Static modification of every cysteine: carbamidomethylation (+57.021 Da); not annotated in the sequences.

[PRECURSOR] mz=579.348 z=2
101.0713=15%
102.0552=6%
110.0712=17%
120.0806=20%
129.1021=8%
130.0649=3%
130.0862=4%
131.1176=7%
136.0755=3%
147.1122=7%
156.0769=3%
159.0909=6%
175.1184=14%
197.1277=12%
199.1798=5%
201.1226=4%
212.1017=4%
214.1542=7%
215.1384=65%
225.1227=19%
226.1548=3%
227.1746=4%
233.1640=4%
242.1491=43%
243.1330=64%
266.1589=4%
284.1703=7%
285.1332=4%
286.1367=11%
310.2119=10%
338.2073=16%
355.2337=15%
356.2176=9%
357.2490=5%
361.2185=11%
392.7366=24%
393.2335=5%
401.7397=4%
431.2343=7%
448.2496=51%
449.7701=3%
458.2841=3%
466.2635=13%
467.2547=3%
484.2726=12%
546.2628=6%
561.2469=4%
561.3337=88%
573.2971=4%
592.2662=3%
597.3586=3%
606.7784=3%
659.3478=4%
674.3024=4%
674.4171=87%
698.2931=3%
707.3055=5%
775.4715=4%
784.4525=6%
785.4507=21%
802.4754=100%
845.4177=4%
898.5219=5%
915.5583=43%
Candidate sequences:
  ELIQILSSVR, probability 0.99
Formula: C51H92N14O16; Measured neutral mass: 1156.681 Da; Residues whose order the peaks leave open: E1-L2, S8-V9
Fragment ions:
- 175.1184: y1
- 361.2185: y3
- 448.2496: y4
- 561.3337: y5
- 674.4171: y6
- 802.4754: y7
- 401.7397: y7²⁺
- 915.5583: y8
- 458.2841: y8²⁺
- 243.1330: b2
- 356.2176: b3
- 484.2726: b4
- 597.3586: b5
- 785.4507: y7-NH3
- 392.7366: y7-H2O²⁺
- 449.7701: y8-NH3²⁺
- 225.1227: b2-H2O
- 338.2073: b3-H2O
- 466.2635: b4-H2O
- 102.0552: a1
- 215.1384: a2
- 199.1798: internal-LI-CO
- 201.1226: internal-LS
- 214.1542: internal-IQ-CO
- 227.1746: internal-LI
- 242.1491: internal-IQ
- 355.2337: internal-LIQ
- 101.0713: imm Q

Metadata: This one is from Marchantia polymorpha. Sample details: run type: fraction series; material: thallus with rhizoids; pooled conditions: Tak-1, Tak-2, Mpfer-1, Mpmri-1; extract: strong cation exchange fractionation; fraction: SCX fraction 8. Cleavage enzyme: trypsin. For these measurements the instrument was Q Exactive Plus and fragmentation was done by HCD.